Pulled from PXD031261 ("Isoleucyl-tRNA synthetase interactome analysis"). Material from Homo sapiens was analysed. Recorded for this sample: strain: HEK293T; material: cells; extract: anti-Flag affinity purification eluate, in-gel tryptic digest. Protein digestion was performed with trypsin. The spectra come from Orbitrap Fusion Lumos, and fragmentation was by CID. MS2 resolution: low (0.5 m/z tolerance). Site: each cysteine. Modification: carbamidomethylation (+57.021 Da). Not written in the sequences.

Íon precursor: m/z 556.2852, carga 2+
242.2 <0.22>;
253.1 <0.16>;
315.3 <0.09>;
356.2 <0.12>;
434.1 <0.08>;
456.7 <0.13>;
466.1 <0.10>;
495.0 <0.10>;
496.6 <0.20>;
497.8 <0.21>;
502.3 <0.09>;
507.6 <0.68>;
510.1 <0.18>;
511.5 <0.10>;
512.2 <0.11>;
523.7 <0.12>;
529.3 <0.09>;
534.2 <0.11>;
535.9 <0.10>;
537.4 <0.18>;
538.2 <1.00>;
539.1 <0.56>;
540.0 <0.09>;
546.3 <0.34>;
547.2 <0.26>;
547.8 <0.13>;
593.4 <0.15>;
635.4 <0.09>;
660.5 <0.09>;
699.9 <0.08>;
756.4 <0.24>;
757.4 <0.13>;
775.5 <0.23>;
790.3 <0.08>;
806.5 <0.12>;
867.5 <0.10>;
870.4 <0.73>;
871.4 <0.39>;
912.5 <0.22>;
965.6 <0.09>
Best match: LKNYMM(+15.99)PAK
Estimated confidence: weak
Other contenders: LKNYM(+15.99)MPAK [weak]
Same sequence; the site is what is uncertain.
Fragment matches (best match): 242.2 [b(2)]; 315.3 [y(3)]; 356.2 [b(3)]; 502.3 [b(4)-NH3]; 593.4 [y(5)]; 756.4 [y(6)]; 757.4 [y(6)+i]; 870.4 [y(7)]; 871.4 [y(7)+i]; 965.6 [b(8)]